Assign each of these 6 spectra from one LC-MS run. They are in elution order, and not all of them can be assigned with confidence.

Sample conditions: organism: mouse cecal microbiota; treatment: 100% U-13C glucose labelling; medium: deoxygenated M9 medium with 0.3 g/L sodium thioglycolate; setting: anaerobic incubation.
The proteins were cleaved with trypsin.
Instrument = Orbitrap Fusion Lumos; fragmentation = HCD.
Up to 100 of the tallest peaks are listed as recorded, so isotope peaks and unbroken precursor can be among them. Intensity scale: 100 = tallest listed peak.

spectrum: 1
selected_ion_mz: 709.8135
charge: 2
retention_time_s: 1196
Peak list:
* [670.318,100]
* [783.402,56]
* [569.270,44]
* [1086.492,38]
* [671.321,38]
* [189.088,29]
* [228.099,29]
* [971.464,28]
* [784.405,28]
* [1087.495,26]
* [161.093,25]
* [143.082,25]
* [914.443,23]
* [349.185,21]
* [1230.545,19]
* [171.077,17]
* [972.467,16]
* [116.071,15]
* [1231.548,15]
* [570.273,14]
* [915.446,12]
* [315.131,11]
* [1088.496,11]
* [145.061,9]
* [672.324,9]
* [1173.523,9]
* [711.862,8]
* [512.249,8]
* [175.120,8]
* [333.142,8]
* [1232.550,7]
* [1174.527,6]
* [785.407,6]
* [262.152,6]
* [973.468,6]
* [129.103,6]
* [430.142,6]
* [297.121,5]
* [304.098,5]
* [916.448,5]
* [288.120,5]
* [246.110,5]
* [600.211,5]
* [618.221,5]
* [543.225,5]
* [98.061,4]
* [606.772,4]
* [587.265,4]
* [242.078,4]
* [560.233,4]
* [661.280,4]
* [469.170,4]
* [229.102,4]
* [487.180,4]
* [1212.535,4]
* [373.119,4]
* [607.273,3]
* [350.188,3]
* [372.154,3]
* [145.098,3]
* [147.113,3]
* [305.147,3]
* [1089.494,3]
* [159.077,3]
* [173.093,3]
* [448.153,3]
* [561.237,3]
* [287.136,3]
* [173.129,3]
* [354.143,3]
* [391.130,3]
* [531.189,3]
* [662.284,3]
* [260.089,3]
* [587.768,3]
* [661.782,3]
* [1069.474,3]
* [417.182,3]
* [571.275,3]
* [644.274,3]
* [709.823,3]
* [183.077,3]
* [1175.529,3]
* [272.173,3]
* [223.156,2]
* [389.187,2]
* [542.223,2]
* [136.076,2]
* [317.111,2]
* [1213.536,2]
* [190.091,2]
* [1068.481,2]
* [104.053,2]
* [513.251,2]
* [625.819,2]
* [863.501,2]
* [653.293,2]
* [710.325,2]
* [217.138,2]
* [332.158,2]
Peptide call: no peptide assigned

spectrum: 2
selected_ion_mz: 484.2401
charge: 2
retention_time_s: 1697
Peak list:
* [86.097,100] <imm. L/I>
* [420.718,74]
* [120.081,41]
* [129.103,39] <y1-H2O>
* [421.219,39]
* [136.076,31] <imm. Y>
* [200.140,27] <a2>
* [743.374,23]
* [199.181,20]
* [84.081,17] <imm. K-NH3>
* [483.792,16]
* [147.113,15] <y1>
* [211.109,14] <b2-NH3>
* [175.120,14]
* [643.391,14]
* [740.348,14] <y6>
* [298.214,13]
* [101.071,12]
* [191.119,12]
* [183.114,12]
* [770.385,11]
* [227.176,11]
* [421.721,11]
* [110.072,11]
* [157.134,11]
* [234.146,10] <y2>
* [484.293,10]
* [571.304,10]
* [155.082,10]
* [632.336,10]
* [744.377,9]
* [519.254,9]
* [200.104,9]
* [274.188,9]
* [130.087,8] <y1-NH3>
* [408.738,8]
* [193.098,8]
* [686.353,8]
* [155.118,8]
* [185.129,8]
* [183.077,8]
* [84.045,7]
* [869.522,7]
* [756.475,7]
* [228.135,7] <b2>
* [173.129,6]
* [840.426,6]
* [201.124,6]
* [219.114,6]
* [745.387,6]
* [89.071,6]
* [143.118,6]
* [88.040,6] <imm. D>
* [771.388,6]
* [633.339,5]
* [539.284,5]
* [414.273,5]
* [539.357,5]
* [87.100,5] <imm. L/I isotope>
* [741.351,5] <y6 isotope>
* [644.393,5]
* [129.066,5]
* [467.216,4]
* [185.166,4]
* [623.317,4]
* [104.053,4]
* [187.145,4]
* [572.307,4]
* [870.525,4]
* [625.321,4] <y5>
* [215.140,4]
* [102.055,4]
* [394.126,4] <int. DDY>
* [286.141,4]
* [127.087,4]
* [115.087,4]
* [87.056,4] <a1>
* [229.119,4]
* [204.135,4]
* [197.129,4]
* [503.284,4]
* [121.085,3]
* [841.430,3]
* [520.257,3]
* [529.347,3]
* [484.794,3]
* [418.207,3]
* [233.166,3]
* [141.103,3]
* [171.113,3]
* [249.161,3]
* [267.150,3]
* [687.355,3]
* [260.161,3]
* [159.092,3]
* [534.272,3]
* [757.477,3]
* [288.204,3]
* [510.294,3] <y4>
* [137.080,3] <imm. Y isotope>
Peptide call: NIDDYLSK (moderate)
Probably mixed in: GAPGFSFGTK, charge 2, m/z 484.75; its peaks: b2 (129.066), y5 (539.284), y6 (686.353), y7 (743.374), y8 (840.426)

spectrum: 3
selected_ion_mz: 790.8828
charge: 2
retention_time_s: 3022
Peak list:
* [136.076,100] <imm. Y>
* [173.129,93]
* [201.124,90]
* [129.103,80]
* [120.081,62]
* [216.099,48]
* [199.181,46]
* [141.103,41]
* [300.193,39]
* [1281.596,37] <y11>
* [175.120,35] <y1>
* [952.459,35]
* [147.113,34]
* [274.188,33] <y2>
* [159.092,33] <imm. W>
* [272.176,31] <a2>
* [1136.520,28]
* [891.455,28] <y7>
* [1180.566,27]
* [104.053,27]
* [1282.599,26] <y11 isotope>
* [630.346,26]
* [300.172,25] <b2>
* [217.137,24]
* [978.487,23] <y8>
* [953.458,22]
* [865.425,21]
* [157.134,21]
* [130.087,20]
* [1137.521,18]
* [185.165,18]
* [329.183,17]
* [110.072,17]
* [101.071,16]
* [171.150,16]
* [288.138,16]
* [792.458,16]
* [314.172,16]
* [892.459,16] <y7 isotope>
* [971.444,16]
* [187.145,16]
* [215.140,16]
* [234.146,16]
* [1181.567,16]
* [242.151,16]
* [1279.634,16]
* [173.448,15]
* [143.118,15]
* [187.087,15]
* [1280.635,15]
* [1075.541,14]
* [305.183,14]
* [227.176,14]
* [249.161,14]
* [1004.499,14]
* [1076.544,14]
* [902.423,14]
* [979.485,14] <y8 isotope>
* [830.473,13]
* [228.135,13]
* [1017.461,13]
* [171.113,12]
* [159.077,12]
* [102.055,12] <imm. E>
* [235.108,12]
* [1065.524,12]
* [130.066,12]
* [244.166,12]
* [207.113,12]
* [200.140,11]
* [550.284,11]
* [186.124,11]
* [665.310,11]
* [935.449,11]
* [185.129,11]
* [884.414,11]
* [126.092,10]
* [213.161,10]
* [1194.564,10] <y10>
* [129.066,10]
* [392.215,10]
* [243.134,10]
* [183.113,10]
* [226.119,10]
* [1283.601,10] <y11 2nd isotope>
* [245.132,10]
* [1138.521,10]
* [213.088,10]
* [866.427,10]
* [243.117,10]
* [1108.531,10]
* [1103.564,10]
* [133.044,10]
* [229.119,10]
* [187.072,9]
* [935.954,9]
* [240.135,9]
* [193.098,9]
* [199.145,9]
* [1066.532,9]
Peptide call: LWSSESPELYDVR (moderate)
Probably mixed in: TVVVDLSSLDSASASK, charge 2, m/z 789.91; its peaks: y1 (147.113), b2 (201.124), y2 (234.146), b3 (300.193), y3 (305.183), y4 (392.215), y6 (550.284), y7 (665.310), y9 (865.425), y10 (952.459), y12 (1180.566), y13 (1279.634)

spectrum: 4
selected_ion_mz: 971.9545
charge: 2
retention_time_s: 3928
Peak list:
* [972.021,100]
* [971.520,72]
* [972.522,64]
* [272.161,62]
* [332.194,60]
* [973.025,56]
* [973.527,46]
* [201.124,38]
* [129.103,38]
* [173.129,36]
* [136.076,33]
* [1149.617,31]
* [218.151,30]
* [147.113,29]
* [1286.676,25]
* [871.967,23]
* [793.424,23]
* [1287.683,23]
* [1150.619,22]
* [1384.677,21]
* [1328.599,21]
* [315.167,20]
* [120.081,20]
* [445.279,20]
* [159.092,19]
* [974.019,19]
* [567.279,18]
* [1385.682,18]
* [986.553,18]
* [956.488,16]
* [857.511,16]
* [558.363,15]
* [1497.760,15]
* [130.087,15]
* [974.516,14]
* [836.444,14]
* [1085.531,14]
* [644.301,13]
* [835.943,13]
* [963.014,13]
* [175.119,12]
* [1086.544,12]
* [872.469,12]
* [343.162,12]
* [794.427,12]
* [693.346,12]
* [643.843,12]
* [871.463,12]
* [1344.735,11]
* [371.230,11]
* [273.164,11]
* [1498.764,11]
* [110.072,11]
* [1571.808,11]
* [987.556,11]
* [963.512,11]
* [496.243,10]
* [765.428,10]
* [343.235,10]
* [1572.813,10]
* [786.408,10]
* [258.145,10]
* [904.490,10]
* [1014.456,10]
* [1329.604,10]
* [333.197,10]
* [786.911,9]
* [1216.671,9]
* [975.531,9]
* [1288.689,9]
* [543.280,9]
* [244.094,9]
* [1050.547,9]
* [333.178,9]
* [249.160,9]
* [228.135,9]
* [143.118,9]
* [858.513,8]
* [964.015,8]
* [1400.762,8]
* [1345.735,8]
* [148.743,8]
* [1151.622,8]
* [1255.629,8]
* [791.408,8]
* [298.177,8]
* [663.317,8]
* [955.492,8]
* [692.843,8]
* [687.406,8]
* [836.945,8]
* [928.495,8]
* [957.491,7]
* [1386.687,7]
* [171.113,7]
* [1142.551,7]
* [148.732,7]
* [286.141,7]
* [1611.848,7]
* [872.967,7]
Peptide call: no reliable match
A peptide near this m/z would explain some peaks: SLAVGDLHYEGLELINAK, charge 2, m/z 971.52; its peaks: y1 (147.113), b2 (201.124), y2 (218.151), b3 (272.161), y3 (332.194), b4 (371.230), y4 (445.279), b6 (543.280), y5 (558.363), y6 (687.406), b8 (793.424), y8 (857.511), b9 (956.488), y9 (986.553), b10 (1085.531), b11 (1142.551), y10 (1149.617), b12 (1255.629), y11 (1286.676), b13 (1384.677), b14 (1497.760), y14 (1571.808)

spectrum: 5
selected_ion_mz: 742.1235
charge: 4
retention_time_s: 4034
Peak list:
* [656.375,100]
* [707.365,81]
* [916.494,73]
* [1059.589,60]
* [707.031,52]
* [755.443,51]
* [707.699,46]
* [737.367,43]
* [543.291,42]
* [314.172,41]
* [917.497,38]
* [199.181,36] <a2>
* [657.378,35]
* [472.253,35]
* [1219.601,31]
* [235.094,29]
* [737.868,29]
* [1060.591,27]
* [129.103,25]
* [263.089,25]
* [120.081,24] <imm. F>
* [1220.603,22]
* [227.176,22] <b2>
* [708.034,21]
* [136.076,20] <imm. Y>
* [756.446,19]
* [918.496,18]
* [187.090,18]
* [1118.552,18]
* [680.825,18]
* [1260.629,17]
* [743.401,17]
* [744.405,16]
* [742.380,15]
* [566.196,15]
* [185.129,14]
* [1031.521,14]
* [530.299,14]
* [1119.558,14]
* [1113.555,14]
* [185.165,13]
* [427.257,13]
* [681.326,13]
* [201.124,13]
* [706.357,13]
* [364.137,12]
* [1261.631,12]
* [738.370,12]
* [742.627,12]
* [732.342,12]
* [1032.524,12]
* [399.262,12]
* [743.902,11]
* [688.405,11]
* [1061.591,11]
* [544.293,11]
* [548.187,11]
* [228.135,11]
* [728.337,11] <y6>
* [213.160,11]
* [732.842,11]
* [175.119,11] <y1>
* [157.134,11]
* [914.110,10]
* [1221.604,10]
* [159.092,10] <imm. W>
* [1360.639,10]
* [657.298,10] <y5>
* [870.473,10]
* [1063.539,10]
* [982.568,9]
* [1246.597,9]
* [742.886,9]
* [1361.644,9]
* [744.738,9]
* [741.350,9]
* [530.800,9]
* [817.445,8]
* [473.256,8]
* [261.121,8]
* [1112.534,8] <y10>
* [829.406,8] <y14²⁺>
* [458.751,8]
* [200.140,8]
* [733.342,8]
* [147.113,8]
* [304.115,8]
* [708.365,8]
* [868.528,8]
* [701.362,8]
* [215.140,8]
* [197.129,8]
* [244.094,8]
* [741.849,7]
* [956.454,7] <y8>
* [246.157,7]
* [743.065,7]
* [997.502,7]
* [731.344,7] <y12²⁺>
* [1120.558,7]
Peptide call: ILEESGKKFEFPVYWGVDLASEHER (high)
Precursor error: -0.3 ppm; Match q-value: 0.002

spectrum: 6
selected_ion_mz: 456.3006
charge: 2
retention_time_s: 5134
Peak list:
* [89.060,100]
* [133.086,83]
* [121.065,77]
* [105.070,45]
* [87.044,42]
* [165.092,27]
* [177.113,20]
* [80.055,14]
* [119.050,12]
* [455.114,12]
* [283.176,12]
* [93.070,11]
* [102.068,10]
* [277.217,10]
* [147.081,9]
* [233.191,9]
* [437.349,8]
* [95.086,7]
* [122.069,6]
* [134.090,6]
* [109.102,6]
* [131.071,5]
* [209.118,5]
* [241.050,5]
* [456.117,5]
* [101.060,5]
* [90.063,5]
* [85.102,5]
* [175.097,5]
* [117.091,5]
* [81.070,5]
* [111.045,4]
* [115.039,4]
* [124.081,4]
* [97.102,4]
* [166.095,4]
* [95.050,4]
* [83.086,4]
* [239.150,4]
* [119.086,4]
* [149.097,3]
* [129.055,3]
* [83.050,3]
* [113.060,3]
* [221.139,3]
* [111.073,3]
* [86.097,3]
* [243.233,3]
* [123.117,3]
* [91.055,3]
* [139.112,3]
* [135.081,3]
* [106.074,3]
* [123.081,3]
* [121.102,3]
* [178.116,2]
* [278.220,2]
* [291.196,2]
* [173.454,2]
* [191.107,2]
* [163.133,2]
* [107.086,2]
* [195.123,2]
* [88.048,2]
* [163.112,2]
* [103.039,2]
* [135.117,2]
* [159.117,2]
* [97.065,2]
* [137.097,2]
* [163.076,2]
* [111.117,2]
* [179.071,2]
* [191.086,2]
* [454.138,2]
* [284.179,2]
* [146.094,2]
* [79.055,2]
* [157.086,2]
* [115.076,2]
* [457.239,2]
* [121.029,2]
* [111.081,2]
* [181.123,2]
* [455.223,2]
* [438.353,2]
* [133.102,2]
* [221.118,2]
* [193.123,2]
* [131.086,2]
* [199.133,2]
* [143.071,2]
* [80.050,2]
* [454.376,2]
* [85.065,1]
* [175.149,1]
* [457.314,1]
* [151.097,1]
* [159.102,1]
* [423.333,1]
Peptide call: unidentified